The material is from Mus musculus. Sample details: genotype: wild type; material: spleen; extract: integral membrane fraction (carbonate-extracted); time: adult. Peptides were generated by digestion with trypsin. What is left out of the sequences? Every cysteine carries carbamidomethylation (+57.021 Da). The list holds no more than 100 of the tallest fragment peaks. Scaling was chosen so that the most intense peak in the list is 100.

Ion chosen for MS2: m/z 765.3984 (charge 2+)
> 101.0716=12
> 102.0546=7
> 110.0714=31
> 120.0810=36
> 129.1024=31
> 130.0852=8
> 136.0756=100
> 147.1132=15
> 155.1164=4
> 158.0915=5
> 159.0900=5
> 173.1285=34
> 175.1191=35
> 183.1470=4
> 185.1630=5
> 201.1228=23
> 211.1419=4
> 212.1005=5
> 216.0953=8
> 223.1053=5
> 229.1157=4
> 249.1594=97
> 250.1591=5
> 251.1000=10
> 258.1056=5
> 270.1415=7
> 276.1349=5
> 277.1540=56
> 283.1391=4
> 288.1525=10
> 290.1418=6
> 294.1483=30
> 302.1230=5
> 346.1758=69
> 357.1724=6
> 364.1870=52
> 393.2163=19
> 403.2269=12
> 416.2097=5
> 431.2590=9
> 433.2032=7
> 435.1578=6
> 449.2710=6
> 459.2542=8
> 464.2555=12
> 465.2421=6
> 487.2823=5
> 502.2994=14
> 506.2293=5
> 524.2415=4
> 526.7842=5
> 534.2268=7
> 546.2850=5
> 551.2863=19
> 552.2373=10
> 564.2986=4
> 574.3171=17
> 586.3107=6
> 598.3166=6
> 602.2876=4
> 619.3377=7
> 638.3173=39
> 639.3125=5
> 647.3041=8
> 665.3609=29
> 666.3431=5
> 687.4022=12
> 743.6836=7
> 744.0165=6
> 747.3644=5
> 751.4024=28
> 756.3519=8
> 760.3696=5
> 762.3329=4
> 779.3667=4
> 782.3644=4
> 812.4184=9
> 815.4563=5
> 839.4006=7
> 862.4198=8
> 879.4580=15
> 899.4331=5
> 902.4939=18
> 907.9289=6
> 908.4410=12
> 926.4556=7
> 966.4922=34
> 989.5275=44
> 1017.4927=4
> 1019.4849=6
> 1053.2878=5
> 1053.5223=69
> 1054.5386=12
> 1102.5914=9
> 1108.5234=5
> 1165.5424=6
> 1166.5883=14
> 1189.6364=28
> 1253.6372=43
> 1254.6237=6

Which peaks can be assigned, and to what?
{"147.1132": "y1 +K", "294.1483": "y2 +M[+15.9949]", "393.2163": "y3 +V", "464.2555": "y4 +A", "551.2863": "y5 +S", "638.3173": "y6 +S", "751.4024": "y7 +L", "879.4580": "y8 +Q", "966.4922": "y9 +S", "1053.5223": "y10 +S", "1253.6372": "y12 +SI", "277.1540": "b2 +LY", "364.1870": "b3 +S", "564.2986": "b5 +IS", "129.1024": "y1-H2O", "130.0852": "y1-NH3", "276.1349": "y2-H2O", "574.3171": "y6-CH4SO", "687.4022": "y7-CH4SO", "815.4563": "y8-CH4SO", "902.4939": "y9-CH4SO", "989.5275": "y10-CH4SO", "1189.6364": "y12-CH4SO", "346.1758": "b3-H2O", "459.2542": "b4-H2O", "546.2850": "b5-H2O", "249.1594": "a2", "173.1285": "int. SI-CO", "201.1228": "int. SI", "223.1053": "int. YS-CO", "251.1000": "int. YS", "288.1525": "int. SIS", "101.0716": "imm. Q", "136.0756": "imm. Y"}

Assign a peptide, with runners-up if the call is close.
LYSISSQLSSAVM[+15.9949]K
Certainty: 99%
Probable co-eluting peptide: EGEHVIDQGDDGDNFYVIDR, charge 3, m/z 765.01; its peaks: y1 175.1191, y3 403.2269, y4 502.2994, b5 552.2373, y5 665.3609